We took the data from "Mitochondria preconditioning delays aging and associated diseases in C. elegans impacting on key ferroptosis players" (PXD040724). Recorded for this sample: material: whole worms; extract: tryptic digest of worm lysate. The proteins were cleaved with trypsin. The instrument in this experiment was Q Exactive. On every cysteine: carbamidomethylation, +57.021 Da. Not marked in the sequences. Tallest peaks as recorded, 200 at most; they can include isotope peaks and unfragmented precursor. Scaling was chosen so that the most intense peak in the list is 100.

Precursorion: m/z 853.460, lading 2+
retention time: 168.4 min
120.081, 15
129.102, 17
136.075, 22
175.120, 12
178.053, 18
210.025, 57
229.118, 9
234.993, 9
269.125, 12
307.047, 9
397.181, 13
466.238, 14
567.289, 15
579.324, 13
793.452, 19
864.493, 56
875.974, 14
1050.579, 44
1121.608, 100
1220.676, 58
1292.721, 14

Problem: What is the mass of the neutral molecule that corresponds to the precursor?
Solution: The neutral mass is 1704.905 Da, from (m/z − 1.00728) × 2.

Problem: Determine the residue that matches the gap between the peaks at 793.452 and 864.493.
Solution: The difference is 71.041, which corresponds to alanine (A), residue mass 71.037.

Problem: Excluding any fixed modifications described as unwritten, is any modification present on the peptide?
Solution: No, none to report.

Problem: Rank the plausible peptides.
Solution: AGANTAVAWATLLSFGR
Estimated confidence: very strong
Next best: none in contention

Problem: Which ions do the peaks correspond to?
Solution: 175.12 is y1; 466.24 is y4; 579.32 is y5; 793.45 is y7; 864.49 is y8; 1050.58 is y9; 1121.61 is y10; 1220.68 is y11; 397.18 is b5-H2O; 567.29 is b7-H2O; 120.08 is Imm-F

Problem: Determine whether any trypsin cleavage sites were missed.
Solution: No missed cleavages.

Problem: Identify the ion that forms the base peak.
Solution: m/z 1121.608 is due to y10, that is, the last 10 residues (AWATLLSFGR), charge 1+.